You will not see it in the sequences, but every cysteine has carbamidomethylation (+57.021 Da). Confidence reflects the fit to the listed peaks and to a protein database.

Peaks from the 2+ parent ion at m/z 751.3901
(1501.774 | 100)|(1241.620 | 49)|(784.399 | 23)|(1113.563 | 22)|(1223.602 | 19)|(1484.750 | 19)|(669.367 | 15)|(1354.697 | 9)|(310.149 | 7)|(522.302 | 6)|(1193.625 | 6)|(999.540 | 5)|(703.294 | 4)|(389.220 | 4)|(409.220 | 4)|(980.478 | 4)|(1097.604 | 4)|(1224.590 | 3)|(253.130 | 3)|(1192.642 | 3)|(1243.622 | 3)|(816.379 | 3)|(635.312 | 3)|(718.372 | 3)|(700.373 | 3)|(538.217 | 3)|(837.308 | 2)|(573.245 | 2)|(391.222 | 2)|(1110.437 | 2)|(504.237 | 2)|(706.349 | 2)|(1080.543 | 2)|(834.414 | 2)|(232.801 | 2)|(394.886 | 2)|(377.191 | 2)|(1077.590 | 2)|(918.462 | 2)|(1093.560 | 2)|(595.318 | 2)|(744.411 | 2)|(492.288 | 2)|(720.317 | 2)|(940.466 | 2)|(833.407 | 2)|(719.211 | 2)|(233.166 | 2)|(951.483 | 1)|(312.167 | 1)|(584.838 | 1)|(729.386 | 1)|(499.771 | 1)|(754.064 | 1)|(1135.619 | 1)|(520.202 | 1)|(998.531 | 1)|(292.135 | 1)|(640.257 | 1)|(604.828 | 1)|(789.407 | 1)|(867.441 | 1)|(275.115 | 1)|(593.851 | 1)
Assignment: FLQDK(hib)DFLVGPH 90%
PTMs: hydroxyisobutyrylation on K5
Matched intensity: 74%
Bond coverage: 10 of 11
From protein: Glutathione S-transferase theta-1 (Gstt1, Q64471)
Cleavage: one end was not made by the enzyme
Peak identities:
(1501.774 | 100) "precursor"|(1241.620 | 49) "y10"|(784.399 | 23) "y7"|(1113.563 | 22) "y9"|(1223.602 | 19) "y10-H2O"|(1484.750 | 19) "n/a"|(669.367 | 15) "y6"|(1354.697 | 9) "y11"|(310.149 | 7) "y3"|(522.302 | 6) "y5"|(1193.625 | 6) "n/a"|(999.540 | 5) "n/a"|(703.294 | 4) "n/a"|(389.220 | 4) "b3"|(409.220 | 4) "y4"|(980.478 | 4) "b7"|(1097.604 | 4) "n/a"|(1224.590 | 3) "y10-NH3"|(253.130 | 3) "y2"|(1192.642 | 3) "b9"|(1243.622 | 3) "n/a"|(816.379 | 3) "b6-NH3"|(635.312 | 3) "n/a"|(718.372 | 3) "b5"|(700.373 | 3) "b5-H2O"|(538.217 | 3) "n/a"|(837.308 | 2) "n/a"|(573.245 | 2) "n/a"|(391.222 | 2) "n/a"|(1110.437 | 2) "n/a"|(504.237 | 2) "b4"|(706.349 | 2) "n/a"|(1080.543 | 2) "n/a"|(834.414 | 2) "n/a"|(232.801 | 2) "n/a"|(394.886 | 2) "n/a"|(377.191 | 2) "n/a"|(1077.590 | 2) "n/a"|(918.462 | 2) "n/a"|(1093.560 | 2) "b8"|(595.318 | 2) "n/a"|(744.411 | 2) "n/a"|(492.288 | 2) "n/a"|(720.317 | 2) "n/a"|(940.466 | 2) "n/a"|(833.407 | 2) "b6"|(719.211 | 2) "n/a"|(233.166 | 2) "a2"|(951.483 | 1) "n/a"|(312.167 | 1) "n/a"|(584.838 | 1) "n/a"|(729.386 | 1) "n/a"|(499.771 | 1) "y8 2+"|(754.064 | 1) "n/a"|(1135.619 | 1) "n/a"|(520.202 | 1) "n/a"|(998.531 | 1) "y8"|(292.135 | 1) "n/a"|(640.257 | 1) "n/a"|(604.828 | 1) "n/a"|(789.407 | 1) "n/a"|(867.441 | 1) "n/a"|(275.115 | 1) "n/a"|(593.851 | 1) "n/a"

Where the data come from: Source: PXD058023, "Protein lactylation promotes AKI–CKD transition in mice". The sample was obtained from Mus musculus. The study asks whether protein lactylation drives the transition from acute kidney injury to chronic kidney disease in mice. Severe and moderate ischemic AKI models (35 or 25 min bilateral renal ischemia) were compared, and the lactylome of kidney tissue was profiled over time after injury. The protease used was trypsin. Recorded on timsTOF Pro. Fragment m/z values are singly charged equivalents where a charge could be assigned, and as recorded otherwise.